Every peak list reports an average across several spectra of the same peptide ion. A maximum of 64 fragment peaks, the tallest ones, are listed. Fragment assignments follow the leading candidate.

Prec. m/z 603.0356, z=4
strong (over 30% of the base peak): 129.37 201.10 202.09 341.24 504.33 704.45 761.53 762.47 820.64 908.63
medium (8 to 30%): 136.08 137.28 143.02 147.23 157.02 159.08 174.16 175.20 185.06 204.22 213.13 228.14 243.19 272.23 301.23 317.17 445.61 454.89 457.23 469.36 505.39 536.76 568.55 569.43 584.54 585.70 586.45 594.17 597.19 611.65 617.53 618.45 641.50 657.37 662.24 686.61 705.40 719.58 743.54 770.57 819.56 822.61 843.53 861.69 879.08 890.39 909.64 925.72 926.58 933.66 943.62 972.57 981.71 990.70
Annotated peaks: 761.53: y7 | 504.33: y4 | 908.63: y8 | 341.24: y3 | 762.47: y7 13C | 704.45: y6 | 505.39: y4 13C | 454.89: y8++ | 204.22: y2 | 909.64: y8 13C | 136.08: imm. Y | 213.13: b2-NH3 | 147.23: y1 | 317.17: a3
Putative peptide: NN[Deamidated]DLEELQELGSGTFGTVYHGK
Match probability: 40%
Runners-up: N[Deamidated]NDLEELQELGSGTFGTVYHGK, 35%; NNDLEELQ[Deamidated]ELGSGTFGTVYHGK, 15%

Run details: Sample species: Zea mays. The peptide ions were fragmented by HCD. MS2 resolution: low (0.5 m/z tolerance).